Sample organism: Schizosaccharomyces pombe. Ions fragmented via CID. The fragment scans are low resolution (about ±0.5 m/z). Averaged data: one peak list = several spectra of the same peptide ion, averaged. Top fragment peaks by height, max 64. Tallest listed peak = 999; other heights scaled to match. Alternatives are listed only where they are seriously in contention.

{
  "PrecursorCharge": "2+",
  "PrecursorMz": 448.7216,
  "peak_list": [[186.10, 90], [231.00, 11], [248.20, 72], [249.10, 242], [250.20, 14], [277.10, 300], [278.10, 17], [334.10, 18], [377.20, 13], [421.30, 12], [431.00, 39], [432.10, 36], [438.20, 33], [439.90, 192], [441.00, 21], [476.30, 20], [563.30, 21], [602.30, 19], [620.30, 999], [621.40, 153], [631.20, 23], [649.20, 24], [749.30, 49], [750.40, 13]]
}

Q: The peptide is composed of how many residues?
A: The peptide is 8 residues long.

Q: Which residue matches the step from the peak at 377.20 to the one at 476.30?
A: The spacing comes out at 99.10. That corresponds to valine (V), residue mass 99.07.

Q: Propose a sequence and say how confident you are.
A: FEGSVETK
Confidence: 0.99

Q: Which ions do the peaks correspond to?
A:
- 248.20: y2
- 249.10: a2
- 277.10: b2
- 334.10: b3
- 377.20: y3
- 439.90: precursor-H2O++
- 476.30: y4
- 563.30: y5
- 602.30: y6-H2O
- 620.30: y6
- 621.40: y6 isotope
- 631.20: b6-H2O
- 649.20: b6
- 749.30: y7

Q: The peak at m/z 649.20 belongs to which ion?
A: The m/z 649.20 peak is b6, meaning the first 6 residues (FEGSVE), charge 1+.

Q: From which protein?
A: Glyceraldehyde-3-phosphate dehydrogenase 2 (gpd3, O43026), residues 56 to 63.

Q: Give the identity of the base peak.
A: m/z 620.30 corresponds to y6, i.e. the last 6 residues (GSVETK), charge 1+.